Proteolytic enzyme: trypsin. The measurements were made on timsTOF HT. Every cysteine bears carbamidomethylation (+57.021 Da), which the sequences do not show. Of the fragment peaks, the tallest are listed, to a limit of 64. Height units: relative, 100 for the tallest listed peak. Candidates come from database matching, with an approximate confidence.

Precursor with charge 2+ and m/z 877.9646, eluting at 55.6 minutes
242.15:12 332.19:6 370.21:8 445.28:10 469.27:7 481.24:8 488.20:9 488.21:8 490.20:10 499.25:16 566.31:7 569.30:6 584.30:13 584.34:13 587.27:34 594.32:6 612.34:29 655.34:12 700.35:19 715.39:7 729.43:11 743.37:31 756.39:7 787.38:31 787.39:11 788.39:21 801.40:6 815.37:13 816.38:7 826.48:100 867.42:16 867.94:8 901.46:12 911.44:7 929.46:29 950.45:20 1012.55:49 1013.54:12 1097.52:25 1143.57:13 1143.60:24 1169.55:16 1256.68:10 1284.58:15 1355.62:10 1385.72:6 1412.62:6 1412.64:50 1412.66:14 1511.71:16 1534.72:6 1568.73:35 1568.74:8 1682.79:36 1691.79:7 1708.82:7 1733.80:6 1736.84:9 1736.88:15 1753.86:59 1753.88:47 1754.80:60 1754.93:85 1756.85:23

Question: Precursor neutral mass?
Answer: In daltons, 1753.915, from (m/z − 1.00728) × 2.

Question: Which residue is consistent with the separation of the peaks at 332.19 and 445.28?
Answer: Gap 113.09: leucine or isoleucine (L/I), residue mass 113.08.

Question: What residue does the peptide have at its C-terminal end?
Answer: Lysine (K).

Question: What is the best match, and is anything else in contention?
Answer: {"LGAGAELMWPGNIIQGK": "high, 99%"}

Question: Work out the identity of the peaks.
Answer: b3 = 242.15, y3 = 332.19, b5 = 370.21, y4 = 445.28, internal-NIIQ = 469.27, b6-H2O = 481.24, b6 = 499.25, a7 = 584.34, b7-H2O = 594.32, b7 = 612.34, y7 = 729.43, b8 = 743.37, y8 = 826.48, a9 = 901.46, b9-H2O = 911.44, b9 = 929.46, y9 = 1012.55, y10 = 1143.60, y11 = 1256.68, y12 = 1385.72, precursor = 1754.93

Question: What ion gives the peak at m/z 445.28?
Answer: m/z 445.28 is identified as y4, representing the last 4 residues (IQGK), charge 1+.